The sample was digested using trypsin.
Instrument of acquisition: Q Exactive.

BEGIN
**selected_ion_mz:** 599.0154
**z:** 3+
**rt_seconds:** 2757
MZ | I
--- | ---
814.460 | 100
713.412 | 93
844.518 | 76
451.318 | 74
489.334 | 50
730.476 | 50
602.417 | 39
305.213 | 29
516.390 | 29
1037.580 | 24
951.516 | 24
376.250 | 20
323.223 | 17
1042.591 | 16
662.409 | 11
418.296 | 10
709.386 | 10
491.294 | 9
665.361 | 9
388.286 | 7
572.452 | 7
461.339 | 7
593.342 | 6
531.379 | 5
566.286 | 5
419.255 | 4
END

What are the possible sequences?
(tmtpro)-AILQNHTDFK(tmtpro)
Chance of being right: 0.99

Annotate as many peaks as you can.
* 451.318 = y1
* 713.412 = y3
* 814.460 = y4
* 951.516 = y5
* 376.250 = b1
* 489.334 = b2
* 602.417 = b3
* 730.476 = b4
* 844.518 = b5
* 491.294 = b6 2+
* 461.339 = a2
* 593.342 = precursor-NH3 3+
* 305.213 = whole tag

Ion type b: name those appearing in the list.
b1, b2, b3, b4, b5 and b6.